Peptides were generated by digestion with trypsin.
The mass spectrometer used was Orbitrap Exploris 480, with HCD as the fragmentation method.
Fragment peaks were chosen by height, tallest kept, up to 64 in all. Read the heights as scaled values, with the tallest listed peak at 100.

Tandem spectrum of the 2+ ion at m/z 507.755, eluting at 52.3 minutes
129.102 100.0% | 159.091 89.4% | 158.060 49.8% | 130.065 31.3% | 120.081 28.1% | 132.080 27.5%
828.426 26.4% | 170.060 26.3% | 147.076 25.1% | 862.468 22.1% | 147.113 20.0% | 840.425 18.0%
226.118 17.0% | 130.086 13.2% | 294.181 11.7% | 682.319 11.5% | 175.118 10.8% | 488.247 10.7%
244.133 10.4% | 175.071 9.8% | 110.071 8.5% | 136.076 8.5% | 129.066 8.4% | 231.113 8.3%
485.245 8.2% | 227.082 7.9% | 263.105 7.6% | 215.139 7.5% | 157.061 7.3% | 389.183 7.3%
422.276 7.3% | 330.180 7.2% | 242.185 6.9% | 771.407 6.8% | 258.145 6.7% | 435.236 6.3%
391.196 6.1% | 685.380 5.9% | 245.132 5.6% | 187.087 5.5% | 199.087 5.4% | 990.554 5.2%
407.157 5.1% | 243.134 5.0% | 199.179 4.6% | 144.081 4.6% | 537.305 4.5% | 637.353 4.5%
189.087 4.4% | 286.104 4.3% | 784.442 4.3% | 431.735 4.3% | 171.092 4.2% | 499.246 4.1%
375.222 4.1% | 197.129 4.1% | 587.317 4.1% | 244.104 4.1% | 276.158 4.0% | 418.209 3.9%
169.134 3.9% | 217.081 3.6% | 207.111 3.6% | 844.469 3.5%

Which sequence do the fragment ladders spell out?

Neutral precursor mass: 1013.495 Da, from m/z 507.755 at charge 2+.

y ladder, read from the C-terminal end, beginning with water plus a proton (19.018):
y1 147.113: +128.095 = K
y2 294.181: +147.068 = F
y3 422.276: +128.095 = K
y4 537.305: +115.029 = D
y6 771.407: +234.102 = a gap that fits A + Y, or F + S, or H + P (order open)
y7 828.426: +57.019 = G
From the final y ion to the whole peptide (MH+): 186.08 = W

Together the steps give WG<gap 234.102>DKFK, with each open stretch written as its mass.

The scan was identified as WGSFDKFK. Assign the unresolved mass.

SF accounts for the 234.102 gap (calc. 234.100).
The peptide's calculated mass is 1013.497 Da.

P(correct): 99%
Annotation: immonium F (120.081), y1-H2O+ (129.102), y1-NH3+ (130.086), y1+ (147.113), immonium W (159.091), y2+ (294.181), internal FDK (391.196), internal GSFD (407.157), y3+ (422.276), precursor-NH3++ (499.246), y4+ (537.305), y6+ (771.407), y7+ (828.426)